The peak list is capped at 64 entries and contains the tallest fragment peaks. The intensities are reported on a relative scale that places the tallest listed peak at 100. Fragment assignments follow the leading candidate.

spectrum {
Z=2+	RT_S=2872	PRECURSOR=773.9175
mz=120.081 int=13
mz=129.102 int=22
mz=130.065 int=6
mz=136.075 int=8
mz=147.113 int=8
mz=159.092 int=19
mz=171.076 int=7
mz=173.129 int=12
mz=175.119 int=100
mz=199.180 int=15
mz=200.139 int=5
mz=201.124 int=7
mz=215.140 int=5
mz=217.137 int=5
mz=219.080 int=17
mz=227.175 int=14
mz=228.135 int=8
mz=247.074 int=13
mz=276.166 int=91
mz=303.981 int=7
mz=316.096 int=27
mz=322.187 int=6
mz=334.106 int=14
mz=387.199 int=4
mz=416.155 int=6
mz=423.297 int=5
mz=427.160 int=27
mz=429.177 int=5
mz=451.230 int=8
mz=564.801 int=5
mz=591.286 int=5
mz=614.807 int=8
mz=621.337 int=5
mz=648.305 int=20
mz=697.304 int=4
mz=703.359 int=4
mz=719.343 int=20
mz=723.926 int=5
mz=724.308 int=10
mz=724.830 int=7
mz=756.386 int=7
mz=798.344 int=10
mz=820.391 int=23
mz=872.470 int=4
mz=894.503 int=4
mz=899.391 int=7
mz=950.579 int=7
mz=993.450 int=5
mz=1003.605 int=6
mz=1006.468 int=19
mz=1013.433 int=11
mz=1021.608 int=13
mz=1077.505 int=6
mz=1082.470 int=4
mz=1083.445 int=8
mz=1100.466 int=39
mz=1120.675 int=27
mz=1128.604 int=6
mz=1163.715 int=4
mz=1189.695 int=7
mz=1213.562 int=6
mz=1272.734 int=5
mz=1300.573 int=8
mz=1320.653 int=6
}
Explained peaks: {"175.119": "y1", "276.166": "y2", "427.160": "y3", "993.450": "y9", "1320.653": "y12", "227.175": "b2", "950.579": "b9", "1021.608": "b10", "1120.675": "b11", "423.297": "b4-H2O", "1003.605": "b10-H2O", "199.180": "a2"}
First choice: LILTLTHGTAVC[Trioxidation]TR
ID confidence: probable, 90%
Lower-ranked matches: none
Modifications: trioxidation on C12 | Calculated mass: 1545.8185 Da | Error: +1.3 ppm | Matched intensity: 39% | Backbone bonds with an ion: 7 of 13 | Stretches of unproven order: L3-L5, T6-T9

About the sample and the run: Sample from Homo sapiens. The proteins had been digested by trypsin. The mass spectrometer used was Q Exactive HF, with HCD as the fragmentation method.